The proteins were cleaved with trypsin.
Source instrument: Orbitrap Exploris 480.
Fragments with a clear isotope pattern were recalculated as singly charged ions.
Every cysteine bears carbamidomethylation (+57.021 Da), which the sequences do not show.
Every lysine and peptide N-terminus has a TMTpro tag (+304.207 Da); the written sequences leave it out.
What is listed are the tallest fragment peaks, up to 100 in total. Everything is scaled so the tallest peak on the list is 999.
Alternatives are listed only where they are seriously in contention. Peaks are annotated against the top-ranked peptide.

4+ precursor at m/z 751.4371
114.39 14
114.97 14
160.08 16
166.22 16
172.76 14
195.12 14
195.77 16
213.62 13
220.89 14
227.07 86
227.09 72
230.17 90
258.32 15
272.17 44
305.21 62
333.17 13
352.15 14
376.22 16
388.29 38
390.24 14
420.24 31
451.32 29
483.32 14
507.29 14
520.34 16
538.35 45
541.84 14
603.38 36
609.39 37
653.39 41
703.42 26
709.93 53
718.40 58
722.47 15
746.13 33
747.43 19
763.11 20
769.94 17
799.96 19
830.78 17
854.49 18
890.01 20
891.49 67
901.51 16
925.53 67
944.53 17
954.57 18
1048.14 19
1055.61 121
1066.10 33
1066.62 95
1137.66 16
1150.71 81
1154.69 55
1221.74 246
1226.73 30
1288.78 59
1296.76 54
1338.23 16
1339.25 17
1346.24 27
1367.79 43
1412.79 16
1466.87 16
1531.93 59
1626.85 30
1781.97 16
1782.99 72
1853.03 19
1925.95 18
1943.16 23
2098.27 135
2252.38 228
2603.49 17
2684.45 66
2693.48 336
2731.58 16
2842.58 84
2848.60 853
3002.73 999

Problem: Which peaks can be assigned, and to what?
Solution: 272.17 = y2; 954.57 = y5; 1055.61 = y6; 1154.69 = y7; 1296.76 = y9; 1367.79 = y10; 1466.87 = y11; 1781.97 = y14; 891.49 = y14^2; 1853.03 = y15; 603.38 = b3; 718.40 = b4; 1150.71 = b5; 1221.74 = b6; 703.42 = b8^2; 1137.66 = y7-NH3; 3002.73 = parent; 305.21 = intact tag

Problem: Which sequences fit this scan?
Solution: NLADKAPSMVAAAVTYSKPR
Match probability: 0.99

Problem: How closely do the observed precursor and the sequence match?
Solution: The m/z calculates to 751.4374, so the error is -0.4 ppm.

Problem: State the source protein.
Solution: ATP synthase F(0) complex subunit g, mitochondrial (Atp5mg, Q6PDU7), residues 7 to 26.

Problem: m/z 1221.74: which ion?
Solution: The peak at m/z 1221.74 is assigned to b6, which represents the first 6 residues (NLADKA), charge 1+.